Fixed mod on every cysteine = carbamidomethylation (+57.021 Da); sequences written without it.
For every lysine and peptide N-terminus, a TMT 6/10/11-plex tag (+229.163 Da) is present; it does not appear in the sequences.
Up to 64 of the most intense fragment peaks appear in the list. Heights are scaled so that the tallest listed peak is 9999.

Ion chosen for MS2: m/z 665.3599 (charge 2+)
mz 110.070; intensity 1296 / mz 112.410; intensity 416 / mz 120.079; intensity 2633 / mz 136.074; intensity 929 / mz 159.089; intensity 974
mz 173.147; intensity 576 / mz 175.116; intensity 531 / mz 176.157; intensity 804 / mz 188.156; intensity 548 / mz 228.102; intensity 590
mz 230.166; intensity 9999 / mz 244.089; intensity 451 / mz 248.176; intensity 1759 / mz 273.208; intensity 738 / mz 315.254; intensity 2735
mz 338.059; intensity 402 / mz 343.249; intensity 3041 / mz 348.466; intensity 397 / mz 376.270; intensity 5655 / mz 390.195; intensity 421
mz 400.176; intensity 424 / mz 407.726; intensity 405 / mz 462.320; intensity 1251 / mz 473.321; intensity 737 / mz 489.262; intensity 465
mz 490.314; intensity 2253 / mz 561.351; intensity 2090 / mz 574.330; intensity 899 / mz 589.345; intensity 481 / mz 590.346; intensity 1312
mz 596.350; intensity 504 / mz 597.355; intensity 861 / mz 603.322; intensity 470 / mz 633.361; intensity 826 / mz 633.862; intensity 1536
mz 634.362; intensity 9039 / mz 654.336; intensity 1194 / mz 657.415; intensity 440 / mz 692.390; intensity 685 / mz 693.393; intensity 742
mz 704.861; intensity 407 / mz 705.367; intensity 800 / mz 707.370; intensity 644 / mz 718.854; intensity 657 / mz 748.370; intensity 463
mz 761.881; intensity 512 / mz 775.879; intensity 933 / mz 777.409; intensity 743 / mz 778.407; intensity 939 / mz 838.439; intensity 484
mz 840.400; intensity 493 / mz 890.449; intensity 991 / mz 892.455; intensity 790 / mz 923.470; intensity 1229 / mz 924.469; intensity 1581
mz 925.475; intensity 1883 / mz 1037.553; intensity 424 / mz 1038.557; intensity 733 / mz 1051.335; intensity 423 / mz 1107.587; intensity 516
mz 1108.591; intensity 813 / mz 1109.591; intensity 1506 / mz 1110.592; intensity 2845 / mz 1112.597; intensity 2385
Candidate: IFAMM[Oxidation]DK 0.95
Modifications: oxidation on M5
Error: -14.0 ppm
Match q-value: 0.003
Source protein: Neuronal calcium sensor 1 (Ncs1, Q8BNY6)
Location: 152-158
Species: Mus musculus
Neutral mass: 1328.705 Da
Explained peaks:
intact tag: 230.166
y1: 376.270
b1: 343.249
a1: 315.254
imm F: 120.079
b2: 490.314
b3: 561.351
a2: 462.320
y6-CH4SO: 923.470
b6-CH4SO: 890.449
y3-CH4SO: 574.330
parent-CH4SO²⁺: 633.361
y4-CH4SO: 705.367
b4: 692.390
y5: 840.400

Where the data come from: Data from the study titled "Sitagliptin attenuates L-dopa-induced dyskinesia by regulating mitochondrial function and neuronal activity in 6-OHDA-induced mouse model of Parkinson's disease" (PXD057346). Derived from Mus musculus. Recorded for this sample: run type: fraction series; material: striatum; mixed conditions: vehicle + L-dopa and sitagliptin + L-dopa; fraction: fraction 01. Peptides were generated by digestion with trypsin. These are HCD spectra acquired on Orbitrap Exploris 240.